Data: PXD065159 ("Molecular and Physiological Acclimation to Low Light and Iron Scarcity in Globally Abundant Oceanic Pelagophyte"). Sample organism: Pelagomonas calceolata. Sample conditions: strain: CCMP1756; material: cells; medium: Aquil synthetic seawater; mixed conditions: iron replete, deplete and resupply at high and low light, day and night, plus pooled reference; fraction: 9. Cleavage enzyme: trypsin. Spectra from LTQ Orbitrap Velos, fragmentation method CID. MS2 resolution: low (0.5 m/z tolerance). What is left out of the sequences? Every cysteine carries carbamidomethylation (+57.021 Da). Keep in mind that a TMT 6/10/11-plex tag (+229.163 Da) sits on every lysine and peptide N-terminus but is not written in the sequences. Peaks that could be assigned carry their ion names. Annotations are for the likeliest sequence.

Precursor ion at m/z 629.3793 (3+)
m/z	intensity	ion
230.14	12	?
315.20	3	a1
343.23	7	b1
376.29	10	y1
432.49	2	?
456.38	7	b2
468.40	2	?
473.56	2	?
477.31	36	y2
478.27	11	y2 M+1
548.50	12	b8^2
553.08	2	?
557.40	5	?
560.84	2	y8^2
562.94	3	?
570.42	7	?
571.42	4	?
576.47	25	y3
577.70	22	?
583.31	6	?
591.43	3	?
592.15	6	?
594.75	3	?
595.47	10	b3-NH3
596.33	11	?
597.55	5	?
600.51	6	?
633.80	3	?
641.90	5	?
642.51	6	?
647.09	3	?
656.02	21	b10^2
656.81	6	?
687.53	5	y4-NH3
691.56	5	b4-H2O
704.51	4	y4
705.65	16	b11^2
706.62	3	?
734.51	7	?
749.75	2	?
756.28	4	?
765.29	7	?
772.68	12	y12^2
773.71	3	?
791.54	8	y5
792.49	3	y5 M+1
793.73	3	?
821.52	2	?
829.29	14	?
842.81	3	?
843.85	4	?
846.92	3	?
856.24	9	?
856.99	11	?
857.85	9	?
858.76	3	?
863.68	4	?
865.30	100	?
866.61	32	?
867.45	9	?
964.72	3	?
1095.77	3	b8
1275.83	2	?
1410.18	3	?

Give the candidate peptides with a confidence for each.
{"LLRPGNTNSQVTK": "99%"}